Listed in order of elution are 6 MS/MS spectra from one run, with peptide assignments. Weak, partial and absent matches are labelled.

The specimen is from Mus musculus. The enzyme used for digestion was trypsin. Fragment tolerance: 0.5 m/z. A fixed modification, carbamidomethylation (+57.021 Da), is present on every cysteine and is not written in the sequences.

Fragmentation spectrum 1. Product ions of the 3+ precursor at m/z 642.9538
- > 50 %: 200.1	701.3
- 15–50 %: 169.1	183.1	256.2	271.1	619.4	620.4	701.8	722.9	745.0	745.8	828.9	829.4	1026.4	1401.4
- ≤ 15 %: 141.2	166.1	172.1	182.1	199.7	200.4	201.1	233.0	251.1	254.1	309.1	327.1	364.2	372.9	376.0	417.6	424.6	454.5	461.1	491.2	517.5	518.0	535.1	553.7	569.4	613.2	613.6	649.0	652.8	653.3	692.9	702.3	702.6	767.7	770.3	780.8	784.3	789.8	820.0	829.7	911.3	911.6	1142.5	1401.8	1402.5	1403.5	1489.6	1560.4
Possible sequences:
1. AQAPASPYN(+0.98)DYEGRKGDS (prob. 95%)
Protein's organism: Mus musculus
Order not shown by the fragments: A1-Q2, Y8-N9, D10-E12, G13-D17
Interpreted peaks: 200.1 b2; 701.3 y12^2+; 183.1 b2-NH3; 271.1 b3; 1026.4 y9; 619.4 y6; 828.9 y15^2+; 1401.4 y12; 745.0 y13^2+; 254.1 b3-NH3; 820.0 y15-H2O^2+; 652.8 y11^2+; 911.6 b17^2+; 172.1 a2; 780.8 y14^2+; 182.1 b2-H2O

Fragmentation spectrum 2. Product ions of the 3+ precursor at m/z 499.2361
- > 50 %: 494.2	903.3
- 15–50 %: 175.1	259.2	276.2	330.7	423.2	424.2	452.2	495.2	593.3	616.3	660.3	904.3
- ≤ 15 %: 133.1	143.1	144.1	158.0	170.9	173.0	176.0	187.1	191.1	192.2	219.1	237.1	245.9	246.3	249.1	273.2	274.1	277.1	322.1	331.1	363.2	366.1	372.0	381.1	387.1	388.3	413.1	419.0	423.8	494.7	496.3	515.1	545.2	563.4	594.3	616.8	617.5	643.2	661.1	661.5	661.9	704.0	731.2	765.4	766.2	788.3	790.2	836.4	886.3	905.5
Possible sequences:
1. CLRDN(+0.98)AGDVAFTR (prob. 99%)
Protein's organism: Mus musculus
Order not shown by the fragments: C1-D4
Interpreted peaks: 494.2 y4; 903.3 b8; 423.2 y3; 660.3 b5; 593.3 y5; 175.1 y1; 904.3 b8 iso1; 276.2 y2; 330.7 b5^2+; 259.2 y2-NH3; 452.2 b8^2+; 594.3 y5 iso1; 731.2 b6; 661.1 b5 iso1; 133.1 a1; 765.4 y7; 366.1 b6^2+; 788.3 b7; 158.0 y1-NH3; 643.2 b5-NH3; 545.2 b4; 886.3 b8-NH3; 273.2 b4^2+; 766.2 y7 iso1; 836.4 y8; 413.1 b3-NH3

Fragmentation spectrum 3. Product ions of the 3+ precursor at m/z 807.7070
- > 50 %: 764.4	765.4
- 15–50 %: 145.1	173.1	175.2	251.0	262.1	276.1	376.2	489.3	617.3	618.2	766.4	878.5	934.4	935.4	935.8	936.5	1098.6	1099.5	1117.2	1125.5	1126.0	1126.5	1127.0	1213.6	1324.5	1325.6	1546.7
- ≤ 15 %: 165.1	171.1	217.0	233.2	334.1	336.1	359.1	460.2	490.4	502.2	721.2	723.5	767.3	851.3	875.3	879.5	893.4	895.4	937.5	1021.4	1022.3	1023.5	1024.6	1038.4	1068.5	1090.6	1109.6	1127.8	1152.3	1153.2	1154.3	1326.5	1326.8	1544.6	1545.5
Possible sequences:
1. ATN(+0.98)YNRGDQSTDYGIFQINSR (prob. 55%)
2. ATNYN(+0.98)RGDQSTDYGIFQINSR (prob. 30%)
3. ATNYNR(+0.98)GDQSTDYGIFQINSR (prob. 5%)
Protein's organism: Mus musculus
Interpreted peaks under the best match: 764.4 y6; 617.3 y5; 934.4 y8; 489.3 y4; 145.1 a2; 175.2 y1; 376.2 y3; 173.1 b2; 1324.5 b12; 618.2 y5 iso1; 1125.5 y19^2+; 262.1 y2; 1544.6 b14; 490.4 y4 iso1; 721.2 b6; 1023.5 b18^2+; 893.4 b8; 875.3 b8-H2O; 1021.4 b9; 1545.5 b14 iso1; 1090.6 b10-H2O; 359.1 y3-NH3; 851.3 y15^2+

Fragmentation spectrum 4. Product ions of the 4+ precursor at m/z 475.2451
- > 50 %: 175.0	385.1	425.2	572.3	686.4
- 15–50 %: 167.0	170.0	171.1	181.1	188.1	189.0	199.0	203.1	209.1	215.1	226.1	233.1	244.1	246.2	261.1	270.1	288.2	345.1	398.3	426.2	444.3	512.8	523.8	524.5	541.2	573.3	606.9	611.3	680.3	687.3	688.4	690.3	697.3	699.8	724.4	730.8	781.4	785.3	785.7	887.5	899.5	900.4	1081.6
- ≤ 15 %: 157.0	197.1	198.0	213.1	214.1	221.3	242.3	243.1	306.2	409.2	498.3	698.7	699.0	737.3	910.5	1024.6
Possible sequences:
1. MELKPGDN(+0.98)LNVNFHLR (prob. 50%)
2. MELKPGDNLN(+0.98)VNFHLR (prob. 40%)
Protein's organism: Mus musculus
Interpreted peaks under the best match: 686.4 y5; 175.0 y1; 425.2 y3; 572.3 y4; 288.2 y2; 233.1 a2; 606.9 b11^2+; 899.5 y7; 687.3 y5 iso1; 261.1 b2; 426.2 y3 iso1; 573.3 y4 iso1; 785.3 y6; 213.1 y3^2+; 699.0 y12^2+; 737.3 b13^2+

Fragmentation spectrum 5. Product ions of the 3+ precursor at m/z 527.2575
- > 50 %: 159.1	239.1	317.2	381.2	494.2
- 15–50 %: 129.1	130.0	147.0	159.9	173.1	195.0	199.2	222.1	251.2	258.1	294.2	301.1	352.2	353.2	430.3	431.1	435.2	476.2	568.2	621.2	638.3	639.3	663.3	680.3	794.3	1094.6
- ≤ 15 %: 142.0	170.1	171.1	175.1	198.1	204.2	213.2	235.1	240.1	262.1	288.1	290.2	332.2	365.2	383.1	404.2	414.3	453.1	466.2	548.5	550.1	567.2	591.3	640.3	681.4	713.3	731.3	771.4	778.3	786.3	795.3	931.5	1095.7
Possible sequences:
1. THITN(+0.98)AFNWLSM(+15.99)K (prob. 85%)
2. THITNAFN(+0.98)WLSM(+15.99)K (prob. 10%)
Protein's organism: Mus musculus
Order not shown by the fragments: T1-H2
Interpreted peaks under the best match: 239.1 b2; 159.1 immonium W; 381.2 y3; 494.2 y4; 352.2 b3; 639.3 b6; 129.1 y1-H2O; 294.2 y2; 435.2 b4-H2O; 680.3 y5; 147.0 y1; 568.2 b5; 794.3 y6; 621.2 b6-H2O; 663.3 y5-NH3; 476.2 y4-H2O; 591.3 b10-H2O^2+; 640.3 b6 iso1; 786.3 b7; 681.4 y5 iso1; 453.1 b4

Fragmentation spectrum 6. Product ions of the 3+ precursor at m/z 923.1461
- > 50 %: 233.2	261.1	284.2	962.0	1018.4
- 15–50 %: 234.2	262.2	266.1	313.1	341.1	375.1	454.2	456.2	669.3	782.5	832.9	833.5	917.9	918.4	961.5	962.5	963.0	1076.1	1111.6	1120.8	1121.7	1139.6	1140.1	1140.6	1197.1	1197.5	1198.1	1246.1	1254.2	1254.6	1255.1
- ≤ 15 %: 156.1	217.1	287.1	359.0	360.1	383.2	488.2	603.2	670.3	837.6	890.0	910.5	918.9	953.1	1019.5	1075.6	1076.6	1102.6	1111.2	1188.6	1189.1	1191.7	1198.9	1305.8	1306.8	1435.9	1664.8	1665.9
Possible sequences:
1. IFNNGADLSGITEEN(+0.98)APLKLSQAVHK (prob. 90%)
2. IFNN(+0.98)GADLSGITEENAPLKLSQAVHK (prob. 5%)
Order not shown by the fragments: I1-F2, T12-E13, E14-N15, P17-L18, S21-Q22, H25-K26
Interpreted peaks under the best match: 233.2 a2; 962.0 y18^2+; 261.1 b2; 1018.4 y19^2+; 284.2 y2; 1197.5 y23^2+; 1120.8 y10; 1254.6 y24^2+; 1140.1 y22^2+; 918.4 y17^2+; 1121.7 y10 iso1; 669.3 y6; 1111.6 y21^2+; 782.5 y7; 1076.1 y20^2+; 833.5 y15^2+; 375.1 b3; 454.2 y4; 1665.9 y15; 383.2 y3; 1191.7 y11; 953.1 y18-H2O^2+; 890.0 y16^2+; 1435.9 y13; 910.5 y8; 1102.6 b11